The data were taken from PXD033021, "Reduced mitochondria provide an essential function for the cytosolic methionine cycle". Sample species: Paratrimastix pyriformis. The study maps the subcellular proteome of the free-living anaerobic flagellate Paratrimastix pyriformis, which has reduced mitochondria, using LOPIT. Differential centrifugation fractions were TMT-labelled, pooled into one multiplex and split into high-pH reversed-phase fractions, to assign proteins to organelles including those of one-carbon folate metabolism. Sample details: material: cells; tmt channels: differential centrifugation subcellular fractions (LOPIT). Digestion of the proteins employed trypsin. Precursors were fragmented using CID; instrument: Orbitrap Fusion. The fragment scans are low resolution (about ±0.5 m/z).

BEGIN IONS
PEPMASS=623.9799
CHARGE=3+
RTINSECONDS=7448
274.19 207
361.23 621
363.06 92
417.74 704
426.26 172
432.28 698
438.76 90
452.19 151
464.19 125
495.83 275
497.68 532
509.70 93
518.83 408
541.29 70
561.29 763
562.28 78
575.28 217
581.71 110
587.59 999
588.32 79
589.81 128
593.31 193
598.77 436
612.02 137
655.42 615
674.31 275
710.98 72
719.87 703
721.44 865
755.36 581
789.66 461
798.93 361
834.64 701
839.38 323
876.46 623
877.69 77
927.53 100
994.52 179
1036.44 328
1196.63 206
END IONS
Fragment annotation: 274.19 is y2 +VR; 361.23 is y3 +S; 432.28 is y4 +A; 561.29 is y5 +E; 674.31 is y6 +L; 876.46 is y8 +SD; 438.76 is y8^2; 1036.44 is y9 +C[+57.0215]; 518.83 is y9^2; 464.19 is b2 +[+229.1629]-SF; 593.31 is b3 +E; 721.44 is b4 +Q; 994.52 is b6 +LC[+57.0215]; 541.29 is b7^2 +S; 1196.63 is b8 +D; 598.77 is b8^2; 655.42 is b9^2 +L; 719.87 is b10^2 +E; 755.36 is b11^2 +A; 798.93 is b12^2 +S; 509.70 is y9-H2O^2; 589.81 is b8-H2O^2; 710.98 is b10-H2O^2; 839.38 is b13-H2O^2; 575.28 is y10^2 or b3-H2O; 562.28 is y5 isotope
Proposed sequence: [+229.1629]-SFEQLC[+57.0215]SDLEASVR 99%
Error: +2.0 ppm; Share of listed intensity explained: 67%; Bond coverage: 11 of 13; Source protein: DUF302 domain-containing protein (PAPYR_2858, A0ABQ8UTE0); Protein positions: 17-30; Organism: Paratrimastix pyriformis; Stretches of unproven order: S1-F2, V13-R14